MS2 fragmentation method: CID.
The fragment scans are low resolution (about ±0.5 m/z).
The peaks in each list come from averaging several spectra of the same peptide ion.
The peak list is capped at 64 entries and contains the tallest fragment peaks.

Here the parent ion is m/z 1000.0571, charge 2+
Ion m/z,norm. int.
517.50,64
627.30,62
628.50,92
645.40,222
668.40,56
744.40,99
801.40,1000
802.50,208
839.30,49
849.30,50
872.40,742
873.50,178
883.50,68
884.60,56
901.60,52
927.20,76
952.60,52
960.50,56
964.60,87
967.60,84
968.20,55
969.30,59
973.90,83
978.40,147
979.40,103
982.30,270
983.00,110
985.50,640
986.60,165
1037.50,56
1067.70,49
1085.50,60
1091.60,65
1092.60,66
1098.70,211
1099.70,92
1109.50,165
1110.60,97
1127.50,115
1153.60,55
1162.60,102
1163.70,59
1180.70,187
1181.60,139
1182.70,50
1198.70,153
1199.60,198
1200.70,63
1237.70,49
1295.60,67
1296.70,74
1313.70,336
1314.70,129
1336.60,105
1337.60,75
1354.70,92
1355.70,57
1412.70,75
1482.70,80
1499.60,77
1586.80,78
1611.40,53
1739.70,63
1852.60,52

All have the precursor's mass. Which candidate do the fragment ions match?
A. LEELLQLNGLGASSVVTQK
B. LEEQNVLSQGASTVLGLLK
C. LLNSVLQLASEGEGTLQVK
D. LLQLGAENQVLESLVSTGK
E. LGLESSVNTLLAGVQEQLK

Pick E, LGLESSVNTLLAGVQEQLK.

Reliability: 99%
Peak identities:
y5-H2O: 627.30
y5: 645.40
b7-H2O: 668.40
y6: 744.40
y7: 801.40
y7 isotope: 802.50
y8: 872.40
y8 isotope: 873.50
b9-H2O: 883.50
b9: 901.60
y9-H2O: 967.60
y9: 985.50
y9 isotope: 986.60
y10: 1098.70
y10 isotope: 1099.70
b11-H2O: 1109.50
b11: 1127.50
b12-H2O: 1180.70
b12: 1198.70
y11: 1199.60
y11 isotope: 1200.70
b13-H2O: 1237.70
y12-H2O: 1295.60
y12-NH3: 1296.70
y12: 1313.70
y12 isotope: 1314.70
b14: 1354.70
b14 isotope: 1355.70
y13: 1412.70
y15: 1586.80